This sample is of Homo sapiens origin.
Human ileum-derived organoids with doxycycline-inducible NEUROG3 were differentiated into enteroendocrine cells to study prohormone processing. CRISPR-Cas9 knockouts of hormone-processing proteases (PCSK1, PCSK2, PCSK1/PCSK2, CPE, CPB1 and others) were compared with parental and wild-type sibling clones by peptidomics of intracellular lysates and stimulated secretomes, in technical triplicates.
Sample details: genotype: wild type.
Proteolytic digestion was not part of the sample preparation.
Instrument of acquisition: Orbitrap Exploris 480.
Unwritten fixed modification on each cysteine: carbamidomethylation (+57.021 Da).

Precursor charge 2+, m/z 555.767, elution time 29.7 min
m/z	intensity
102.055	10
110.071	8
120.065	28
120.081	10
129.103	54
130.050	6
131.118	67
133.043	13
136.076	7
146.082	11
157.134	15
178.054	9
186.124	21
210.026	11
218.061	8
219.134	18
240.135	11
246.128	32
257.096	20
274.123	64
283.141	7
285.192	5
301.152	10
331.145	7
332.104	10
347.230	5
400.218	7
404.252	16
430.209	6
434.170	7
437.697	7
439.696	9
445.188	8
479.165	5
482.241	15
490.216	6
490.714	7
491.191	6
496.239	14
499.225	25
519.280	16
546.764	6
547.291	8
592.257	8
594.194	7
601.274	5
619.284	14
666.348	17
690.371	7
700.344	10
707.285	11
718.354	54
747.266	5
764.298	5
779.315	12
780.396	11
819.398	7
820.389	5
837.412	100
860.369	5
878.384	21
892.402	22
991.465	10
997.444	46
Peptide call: LCGNFDGKVT (prob. 0.99)
PTMs: only the fixed ones
Matched intensity: 59%
Organism: Homo sapiens
Stretches of unproven order: none
Fragment matches: 102.055 y1-H2O | 120.065 y1 | 120.081 imm F | 133.043 imm C(cam) | 186.124 int(GK) | 218.061 int(CG) | 219.134 y2 | 246.128 a2 | 274.123 b2 | 285.192 int(GKV) | 301.152 int(DGK) | 331.145 b3 | 332.104 int(CGN) | 347.230 y3 | 400.218 int(DGKV) | 404.252 y4 | 434.170 int(GNFD) | 437.697 b8-H2O^2 | 445.188 b4 | 490.216 y9-H2O^2 | 490.714 y9-NH3^2 | 496.239 b9^2 | 499.225 y9^2 | 519.280 y5 | 546.764 precursor-H2O^2 | 592.257 b5 | 666.348 y6 | 707.285 b6 | 780.396 y7 | 819.398 y8-H2O | 820.389 y8-NH3 | 837.412 y8 | 892.402 b8 | 991.465 b9 | 997.444 y9